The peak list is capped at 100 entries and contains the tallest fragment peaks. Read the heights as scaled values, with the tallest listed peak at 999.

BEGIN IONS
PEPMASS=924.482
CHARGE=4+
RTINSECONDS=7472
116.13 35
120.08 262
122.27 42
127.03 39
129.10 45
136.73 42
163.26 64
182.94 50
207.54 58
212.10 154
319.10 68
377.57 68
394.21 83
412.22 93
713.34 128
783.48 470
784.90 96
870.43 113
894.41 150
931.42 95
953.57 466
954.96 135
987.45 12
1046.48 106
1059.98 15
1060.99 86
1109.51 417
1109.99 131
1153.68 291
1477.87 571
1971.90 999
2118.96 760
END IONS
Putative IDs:
1. RLEEAGVDGVHFDVM[Oxidation]DGQFVPNISIGLPILDAVR [60%]
Fragment assignments: 120.08 (imm F) | 212.10 (internal-PN) | 412.22 (internal-PNIS) | 713.34 (b13^2) | 783.48 (y7) | 870.43 (b8) | 953.57 (y9) | 1059.98 (b19^2) | 1109.51 (b20^2) | 1153.68 (y11) | 1477.87 (y14) | 1971.90 (b18) | 2118.96 (b19)

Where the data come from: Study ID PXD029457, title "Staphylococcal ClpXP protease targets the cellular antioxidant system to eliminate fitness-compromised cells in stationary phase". This one is from Staphylococcus aureus. Cleavage enzyme: trypsin. What were the spectra measured on? Orbitrap Fusion Lumos.